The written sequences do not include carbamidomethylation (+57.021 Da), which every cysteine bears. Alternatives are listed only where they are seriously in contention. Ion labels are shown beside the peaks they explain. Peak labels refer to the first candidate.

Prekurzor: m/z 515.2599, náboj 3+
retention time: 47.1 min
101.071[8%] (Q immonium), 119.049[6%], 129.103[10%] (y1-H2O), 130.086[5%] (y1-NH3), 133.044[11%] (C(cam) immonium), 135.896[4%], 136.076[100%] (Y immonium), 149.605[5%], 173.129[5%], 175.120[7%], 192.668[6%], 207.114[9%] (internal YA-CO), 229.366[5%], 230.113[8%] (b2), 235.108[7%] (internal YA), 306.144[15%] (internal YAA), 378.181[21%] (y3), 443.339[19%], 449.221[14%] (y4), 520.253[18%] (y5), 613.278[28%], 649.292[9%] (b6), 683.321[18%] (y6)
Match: TQGAQYLVYAAACK
Confidence: strong, 90%
Mods: only the fixed ones
Calculated monoisotopic mass: 1542.7501 Da
Mass error: +5.1 ppm
Share of listed intensity explained: 75%
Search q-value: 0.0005
Protein: Cyclohex-1-ene-1-carbonyl-CoA dehydrogenase (HMPREF9195_00088, A0AA87THK4)
Neutral mass: 1542.758 Da

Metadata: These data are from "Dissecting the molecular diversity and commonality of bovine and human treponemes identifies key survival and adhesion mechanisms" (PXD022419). Recorded for this sample: material: cell pellet. Proteins were cut into peptides with trypsin. The peptides were measured on Q Exactive.